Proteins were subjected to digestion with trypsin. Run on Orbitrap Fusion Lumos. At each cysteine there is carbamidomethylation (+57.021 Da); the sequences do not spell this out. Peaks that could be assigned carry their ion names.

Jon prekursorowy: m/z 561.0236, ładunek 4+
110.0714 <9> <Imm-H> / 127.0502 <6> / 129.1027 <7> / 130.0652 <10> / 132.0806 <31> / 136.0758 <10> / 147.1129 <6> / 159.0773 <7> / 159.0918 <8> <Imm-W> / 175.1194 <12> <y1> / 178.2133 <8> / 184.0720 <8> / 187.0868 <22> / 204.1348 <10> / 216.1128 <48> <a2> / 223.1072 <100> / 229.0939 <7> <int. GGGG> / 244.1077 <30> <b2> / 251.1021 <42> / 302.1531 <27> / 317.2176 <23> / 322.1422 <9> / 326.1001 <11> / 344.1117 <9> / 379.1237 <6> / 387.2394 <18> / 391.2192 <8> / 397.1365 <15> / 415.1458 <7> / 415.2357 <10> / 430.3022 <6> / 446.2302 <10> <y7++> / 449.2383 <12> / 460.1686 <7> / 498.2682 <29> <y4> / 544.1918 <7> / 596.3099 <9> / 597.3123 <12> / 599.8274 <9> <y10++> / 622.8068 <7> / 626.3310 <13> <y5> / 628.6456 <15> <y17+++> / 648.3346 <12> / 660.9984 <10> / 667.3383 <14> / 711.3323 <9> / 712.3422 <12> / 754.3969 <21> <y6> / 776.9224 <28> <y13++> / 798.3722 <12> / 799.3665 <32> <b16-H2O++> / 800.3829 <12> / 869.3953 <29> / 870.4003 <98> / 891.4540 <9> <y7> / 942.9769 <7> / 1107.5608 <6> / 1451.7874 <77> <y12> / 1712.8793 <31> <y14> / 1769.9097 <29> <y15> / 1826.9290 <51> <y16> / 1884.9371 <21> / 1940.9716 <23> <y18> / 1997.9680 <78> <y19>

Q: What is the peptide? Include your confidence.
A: GWGGGGGCTPRPPIHQQPPER (0.99)

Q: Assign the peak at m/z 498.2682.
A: It is y4 at m/z 498.2682: the last 4 residues (PPER), charge 1+.